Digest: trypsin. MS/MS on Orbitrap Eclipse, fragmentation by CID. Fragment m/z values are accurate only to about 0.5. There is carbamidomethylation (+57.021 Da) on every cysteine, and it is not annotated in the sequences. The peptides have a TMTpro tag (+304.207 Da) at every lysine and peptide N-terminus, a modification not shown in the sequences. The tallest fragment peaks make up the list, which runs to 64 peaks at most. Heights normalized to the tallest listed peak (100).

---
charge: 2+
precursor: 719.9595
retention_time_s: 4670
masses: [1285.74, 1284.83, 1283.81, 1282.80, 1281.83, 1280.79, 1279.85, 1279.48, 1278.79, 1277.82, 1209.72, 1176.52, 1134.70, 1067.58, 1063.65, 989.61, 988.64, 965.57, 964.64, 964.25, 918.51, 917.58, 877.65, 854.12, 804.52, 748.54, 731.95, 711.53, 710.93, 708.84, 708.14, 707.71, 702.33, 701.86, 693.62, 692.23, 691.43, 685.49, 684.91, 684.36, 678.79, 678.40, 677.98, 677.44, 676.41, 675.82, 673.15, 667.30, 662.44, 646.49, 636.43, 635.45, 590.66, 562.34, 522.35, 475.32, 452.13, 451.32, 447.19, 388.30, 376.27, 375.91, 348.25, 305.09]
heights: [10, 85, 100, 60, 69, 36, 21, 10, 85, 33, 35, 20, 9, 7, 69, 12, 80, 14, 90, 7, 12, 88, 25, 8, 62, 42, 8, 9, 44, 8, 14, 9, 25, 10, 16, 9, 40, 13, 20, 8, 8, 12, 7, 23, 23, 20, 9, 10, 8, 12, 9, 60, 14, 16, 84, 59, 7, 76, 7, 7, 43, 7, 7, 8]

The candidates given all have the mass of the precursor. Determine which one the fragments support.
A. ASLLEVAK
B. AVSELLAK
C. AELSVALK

Option B, AVSELLAK.

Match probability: 0.99
Explained peaks:
| m/z | ion |
|---|---|
| 451.32 | y1 +K |
| 522.35 | y2 +A |
| 635.45 | y3 +L |
| 748.54 | y4 +L |
| 877.65 | y5 +E |
| 964.64 | y6 +S |
| 1063.65 | y7 +V |
| 376.27 | b1 +A |
| 475.32 | b2 +V |
| 562.34 | b3 +S |
| 691.43 | b4 +E |
| 804.52 | b5 +L |
| 917.58 | b6 +L |
| 988.64 | b7 +A |
| 348.25 | a1 |
| 710.93 | parent-H2O 2+ |
| 452.13 | y1 isotope |
| 636.43 | y3 isotope |
| 918.51 | b6 isotope |
| 965.57 | y6 isotope |
| 989.61 | b7 isotope |